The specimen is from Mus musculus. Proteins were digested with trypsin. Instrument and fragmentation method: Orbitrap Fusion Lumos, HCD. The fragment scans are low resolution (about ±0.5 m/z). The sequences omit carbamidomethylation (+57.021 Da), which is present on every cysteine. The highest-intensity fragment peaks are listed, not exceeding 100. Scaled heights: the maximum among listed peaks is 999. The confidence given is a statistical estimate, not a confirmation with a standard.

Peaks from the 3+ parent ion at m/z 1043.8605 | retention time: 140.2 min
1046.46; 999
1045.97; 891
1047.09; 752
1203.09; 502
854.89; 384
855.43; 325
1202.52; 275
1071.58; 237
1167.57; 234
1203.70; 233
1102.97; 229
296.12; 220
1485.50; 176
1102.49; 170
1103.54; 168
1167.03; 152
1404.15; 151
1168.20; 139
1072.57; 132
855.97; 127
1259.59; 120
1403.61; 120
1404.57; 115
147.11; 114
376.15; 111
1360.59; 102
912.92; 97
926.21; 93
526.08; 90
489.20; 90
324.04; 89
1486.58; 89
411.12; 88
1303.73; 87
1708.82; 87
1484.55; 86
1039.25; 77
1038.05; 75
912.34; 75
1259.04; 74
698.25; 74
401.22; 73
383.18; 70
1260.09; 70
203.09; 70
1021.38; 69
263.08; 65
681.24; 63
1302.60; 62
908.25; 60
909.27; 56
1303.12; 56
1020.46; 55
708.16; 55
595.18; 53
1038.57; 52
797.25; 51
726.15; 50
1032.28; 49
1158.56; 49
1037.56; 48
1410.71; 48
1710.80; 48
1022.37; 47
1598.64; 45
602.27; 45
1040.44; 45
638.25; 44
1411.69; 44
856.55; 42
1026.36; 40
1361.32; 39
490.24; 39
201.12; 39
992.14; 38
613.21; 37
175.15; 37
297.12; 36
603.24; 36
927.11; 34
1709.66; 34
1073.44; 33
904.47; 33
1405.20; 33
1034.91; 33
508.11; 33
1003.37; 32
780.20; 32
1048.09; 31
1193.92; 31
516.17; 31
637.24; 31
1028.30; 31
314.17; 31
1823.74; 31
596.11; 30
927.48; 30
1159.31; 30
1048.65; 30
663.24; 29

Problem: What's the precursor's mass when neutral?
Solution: By the relation M = (m/z − 1.00728) × 3, M is 3128.560 Da.

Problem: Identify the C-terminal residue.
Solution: Arginine (R).

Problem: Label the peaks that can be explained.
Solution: y1 (175.15); y3(2+) (201.12); a2 (296.12); b2 (324.04); y3 (401.22); b3 (411.12); b4-H2O (508.11); y4 (516.17); b4 (526.08); b5-H2O (595.18); b5 (613.21); y5 (663.24); b6 (726.15); b7 (797.25); y15(2+) (854.89); b8-H2O (908.25); y16(2+) (912.92); b8 (926.21); b8 M+1 (927.11); b9 (1039.25); b9 M+1 (1040.44); y19(2+) (1046.46); y9 (1071.58); y9 M+1 (1072.57); y20(2+) (1102.97); y21(2+) (1167.57); y22(2+) (1203.09); y23(2+) (1259.59); y25(2+) (1360.59); y26(2+) (1404.15); y12 (1410.71); y12 M+1 (1411.69); y27(2+) (1485.50); y15 (1708.82); y15 M+1 (1709.66)

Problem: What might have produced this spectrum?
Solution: CYSDSLAEIPAVDPNSPNKPPLTFDIIR - 99%

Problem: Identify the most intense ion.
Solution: Assignment for m/z 1046.46: y19(2+), i.e. the last 19 residues (PAVDPNSPNKPPLTFDIIR), charge 2+.

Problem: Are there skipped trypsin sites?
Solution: The peptide contains none.

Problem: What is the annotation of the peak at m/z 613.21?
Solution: It is b5 at m/z 613.21: the first 5 residues (CYSDS), charge 1+.

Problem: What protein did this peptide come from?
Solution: Protein polybromo-1 (Pbrm1, Q8BSQ9), residues 799 to 826.